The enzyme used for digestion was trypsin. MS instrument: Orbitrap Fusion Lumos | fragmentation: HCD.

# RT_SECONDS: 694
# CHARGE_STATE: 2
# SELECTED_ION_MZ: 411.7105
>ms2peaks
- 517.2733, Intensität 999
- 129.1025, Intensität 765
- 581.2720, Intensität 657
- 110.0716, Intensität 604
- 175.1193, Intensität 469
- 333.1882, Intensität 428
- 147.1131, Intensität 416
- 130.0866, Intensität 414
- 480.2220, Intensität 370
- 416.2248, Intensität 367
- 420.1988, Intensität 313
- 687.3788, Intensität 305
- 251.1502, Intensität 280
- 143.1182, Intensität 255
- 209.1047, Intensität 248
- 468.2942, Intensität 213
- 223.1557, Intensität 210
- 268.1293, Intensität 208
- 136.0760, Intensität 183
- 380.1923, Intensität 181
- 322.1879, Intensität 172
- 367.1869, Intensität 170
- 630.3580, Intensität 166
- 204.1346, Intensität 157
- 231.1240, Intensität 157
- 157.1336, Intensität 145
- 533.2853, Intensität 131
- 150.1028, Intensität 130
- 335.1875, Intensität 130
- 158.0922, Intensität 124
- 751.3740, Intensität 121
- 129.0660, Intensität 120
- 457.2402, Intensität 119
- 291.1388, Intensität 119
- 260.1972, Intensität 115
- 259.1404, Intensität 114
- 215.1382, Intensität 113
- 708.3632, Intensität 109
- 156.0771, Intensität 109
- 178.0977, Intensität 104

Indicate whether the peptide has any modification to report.
Yes. To report: oxidation on M5.

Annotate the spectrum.
y1 = 175.1193, y3 = 333.1882, y4 = 480.2220, y5 = 581.2720, y5^2+ = 291.1388, y7 = 751.3740, b2 = 129.0660, y1-NH3 = 158.0922, y2-NH3 = 259.1404, y4-CH4SO = 416.2248, y5-CH4SO = 517.2733, y6-CH4SO = 630.3580, y7-CH4SO = 687.3788, y7-H2O^2+ = 367.1869

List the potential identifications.
AGLTM[Oxidation]GTR (very strong)

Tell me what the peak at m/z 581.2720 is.
m/z 581.2720 is labelled y5, which refers to the last 5 residues (TMGTR), charge 1+.

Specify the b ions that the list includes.
b2.

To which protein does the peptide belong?
Acetate kinase (ackA, Q2RJY3), residues 233 to 240; number of other genes with the same peptide: 1.